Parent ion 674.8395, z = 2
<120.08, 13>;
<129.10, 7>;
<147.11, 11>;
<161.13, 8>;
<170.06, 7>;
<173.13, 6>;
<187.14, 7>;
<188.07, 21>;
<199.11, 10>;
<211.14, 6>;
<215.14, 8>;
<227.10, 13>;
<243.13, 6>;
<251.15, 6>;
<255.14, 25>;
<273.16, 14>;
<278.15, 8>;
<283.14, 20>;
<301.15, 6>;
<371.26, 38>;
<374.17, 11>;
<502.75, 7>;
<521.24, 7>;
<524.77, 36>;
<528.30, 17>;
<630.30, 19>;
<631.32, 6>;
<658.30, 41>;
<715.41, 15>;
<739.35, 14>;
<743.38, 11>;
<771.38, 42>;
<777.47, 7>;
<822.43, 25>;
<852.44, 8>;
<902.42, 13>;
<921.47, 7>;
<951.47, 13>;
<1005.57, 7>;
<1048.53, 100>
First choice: [+43.0058]-GSIPEFFHIMK (99%)
Modifications: carbamylation on the N-terminus; Molecular formula: C63H93N15O16S; Calculated monoisotopic mass: 1347.6645 Da; Bond coverage: 7 of 10; Source protein: L-aminoadipate-semialdehyde dehydrogenase-phosphopantetheinyl transferase (AASDHPPT, Q9NRN7); Protein's organism: Homo sapiens; Order taken from the database: G1-S2, H8-I9
Fragment matches:
1048.53: y8+
771.38: internal PEFFHI
658.30: internal PEFFH
524.77: y8++
822.43: y6+
188.07: b2+
283.14: b3-H2O+
528.30: y4+
273.16: a3+
227.10: internal PE
120.08: Imm-F
951.47: y7+
147.11: y1+
374.17: internal PEF
199.11: internal PE-CO
278.15: y2+
521.24: internal PEFF
129.10: y1-H2O+
170.06: b2-H2O+
301.15: b3+
251.15: internal HI
211.14: internal IP

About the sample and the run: The sample was taken from Homo sapiens. Protease for the digest: trypsin. Note that fragmentation was by HCD.